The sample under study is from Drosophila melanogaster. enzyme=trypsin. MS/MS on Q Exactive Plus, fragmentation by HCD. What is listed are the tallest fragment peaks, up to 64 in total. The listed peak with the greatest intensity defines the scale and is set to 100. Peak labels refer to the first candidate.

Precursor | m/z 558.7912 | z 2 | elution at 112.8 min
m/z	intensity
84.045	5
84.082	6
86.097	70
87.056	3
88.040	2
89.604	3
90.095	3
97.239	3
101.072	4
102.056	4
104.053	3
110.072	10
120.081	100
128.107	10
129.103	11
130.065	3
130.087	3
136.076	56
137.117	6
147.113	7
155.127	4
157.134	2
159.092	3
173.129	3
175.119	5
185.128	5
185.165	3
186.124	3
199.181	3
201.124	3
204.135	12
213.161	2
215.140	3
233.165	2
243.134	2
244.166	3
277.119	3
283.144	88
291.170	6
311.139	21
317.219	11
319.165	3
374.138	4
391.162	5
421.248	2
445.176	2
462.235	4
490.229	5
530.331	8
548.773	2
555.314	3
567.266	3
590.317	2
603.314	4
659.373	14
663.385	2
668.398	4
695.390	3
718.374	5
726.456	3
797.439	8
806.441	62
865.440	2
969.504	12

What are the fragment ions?
84.045 -> imm E-H2O, 84.082 -> imm K-NH3, 86.097 -> imm L/I, 87.056 -> imm N, 102.056 -> imm E, 120.081 -> imm F, 129.103 -> y1-H2O, 130.087 -> y1-NH3, 136.076 -> imm Y, 147.113 -> y1, 185.165 -> int. VL-CO, 186.124 -> y2-H2O, 204.135 -> y2, 213.161 -> int. VL, 277.119 -> int. FE, 283.144 -> a2, 311.139 -> b2, 317.219 -> y3, 391.162 -> int. FEN, 490.229 -> int. FENV, 530.331 -> y5, 659.373 -> y6, 806.441 -> y7, 969.504 -> y8

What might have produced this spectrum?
{"FYFENVLGK": "secure, 99%"}

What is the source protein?
Calcium/calmodulin-dependent protein kinase type II alpha chain (CaMKII, Q00168), residues 440 to 448.

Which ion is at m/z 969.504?
The peak at m/z 969.504 is assigned to y8, which represents the last 8 residues (YFENVLGK), charge 1+.